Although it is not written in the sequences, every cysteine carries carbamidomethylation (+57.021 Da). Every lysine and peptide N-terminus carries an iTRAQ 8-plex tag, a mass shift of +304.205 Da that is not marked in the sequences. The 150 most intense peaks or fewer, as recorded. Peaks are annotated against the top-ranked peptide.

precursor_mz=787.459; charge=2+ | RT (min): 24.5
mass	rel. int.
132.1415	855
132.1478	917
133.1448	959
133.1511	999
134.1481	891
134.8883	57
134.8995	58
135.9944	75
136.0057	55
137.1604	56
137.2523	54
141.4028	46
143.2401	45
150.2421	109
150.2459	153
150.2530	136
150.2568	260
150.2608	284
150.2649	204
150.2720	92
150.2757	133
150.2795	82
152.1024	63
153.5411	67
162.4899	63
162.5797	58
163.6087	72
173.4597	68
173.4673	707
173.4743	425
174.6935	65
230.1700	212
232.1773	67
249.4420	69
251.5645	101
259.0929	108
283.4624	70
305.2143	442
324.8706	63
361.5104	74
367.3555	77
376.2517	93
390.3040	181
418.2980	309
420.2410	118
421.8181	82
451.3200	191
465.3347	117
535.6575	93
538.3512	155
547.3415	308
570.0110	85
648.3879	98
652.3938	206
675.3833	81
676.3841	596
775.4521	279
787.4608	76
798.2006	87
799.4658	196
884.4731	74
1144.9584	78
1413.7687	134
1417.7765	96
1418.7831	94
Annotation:
m/z 305.2143: intact tag
m/z 390.3040: a1
m/z 418.2980: b1
m/z 451.3200: y1
m/z 538.3512: y2
m/z 547.3415: b2
m/z 648.3879: a3
m/z 652.3938: y3
m/z 676.3841: b3
m/z 775.4521: b4
m/z 787.4608: prec^2+
m/z 799.4658: y4
First choice: LEEVFNSK
Confidence: 0.99
Molecular formula: C57[13C]14H116N16[15N]2O21 | Cleavages seen: 7 of 7 | From protein: Bromodomain-containing factor 1 (BDF1, P35817) | Location: 410-417 | Taxon: Saccharomyces cerevisiae | Order taken from the database: none

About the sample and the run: Species: Saccharomyces cerevisiae. The protein sample was treated with trypsin for digestion. The fragments were produced by HCD.